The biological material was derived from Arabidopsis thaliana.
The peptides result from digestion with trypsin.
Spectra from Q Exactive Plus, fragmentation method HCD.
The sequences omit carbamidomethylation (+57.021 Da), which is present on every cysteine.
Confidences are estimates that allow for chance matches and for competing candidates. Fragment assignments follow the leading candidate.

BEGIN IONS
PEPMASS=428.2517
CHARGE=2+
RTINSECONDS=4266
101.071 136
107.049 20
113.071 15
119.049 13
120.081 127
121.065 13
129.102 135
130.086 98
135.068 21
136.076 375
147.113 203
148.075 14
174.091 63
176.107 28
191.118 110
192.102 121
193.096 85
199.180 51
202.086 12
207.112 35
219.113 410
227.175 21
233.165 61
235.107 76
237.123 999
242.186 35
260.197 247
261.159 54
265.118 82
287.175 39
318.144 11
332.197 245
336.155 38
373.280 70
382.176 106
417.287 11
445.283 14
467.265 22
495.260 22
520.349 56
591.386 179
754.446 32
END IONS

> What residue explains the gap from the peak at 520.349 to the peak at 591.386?
A residue mass of 71.037, that of alanine (A), matches the observed gap of 71.037.

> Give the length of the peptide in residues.
It has 7 residues.

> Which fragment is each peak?
y1 (147.113), y2 (260.197), y3 (373.280), y4 (520.349), y5 (591.386), y6 (754.446), b2 (265.118), b3 (336.155), y1-H2O (129.102), y1-NH3 (130.086), y2-H2O (242.186), b3-H2O (318.144), a2 (237.123), int. AF-CO (191.118), int. II-CO (199.180), int. YA-CO (207.112), int. AF (219.113), int. II (227.175), int. FI-CO (233.165), int. YA (235.107), int. FI (261.159), int. AFI (332.197), int. YAF (382.176), int. AFII (445.283), int. YAFI (495.260), immonium F (120.081), immonium Y (136.076)

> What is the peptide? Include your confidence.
{"TYAFIIK": 0.99}